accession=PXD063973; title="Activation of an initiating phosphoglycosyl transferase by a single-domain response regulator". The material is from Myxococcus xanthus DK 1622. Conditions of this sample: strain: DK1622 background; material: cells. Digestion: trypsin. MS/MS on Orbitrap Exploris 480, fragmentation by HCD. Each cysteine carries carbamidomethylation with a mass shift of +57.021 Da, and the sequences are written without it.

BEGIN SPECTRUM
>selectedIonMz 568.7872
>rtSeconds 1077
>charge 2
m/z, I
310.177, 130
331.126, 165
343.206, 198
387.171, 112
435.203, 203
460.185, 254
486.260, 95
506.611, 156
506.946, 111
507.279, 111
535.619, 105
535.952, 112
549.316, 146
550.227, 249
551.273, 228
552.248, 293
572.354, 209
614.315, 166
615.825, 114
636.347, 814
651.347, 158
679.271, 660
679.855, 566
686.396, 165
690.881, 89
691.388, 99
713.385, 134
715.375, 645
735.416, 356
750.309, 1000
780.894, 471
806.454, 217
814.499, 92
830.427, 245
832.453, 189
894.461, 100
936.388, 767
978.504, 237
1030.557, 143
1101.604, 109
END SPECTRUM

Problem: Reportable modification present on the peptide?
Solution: Modifications to report: none.

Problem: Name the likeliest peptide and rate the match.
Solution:
  ASGDAVSFVQR: 99%

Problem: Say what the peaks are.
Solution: y5 636.347, y6 735.416, y9 978.504, y7 806.454, b4 331.126, y4 549.316
Probably co-isolated: VGDTIQVMAGAEASEKNPATKR (4+, m/z 569.04): b5 486.260, y5 572.354, b6 614.315, y6 686.396, b7 713.385, y10 1101.604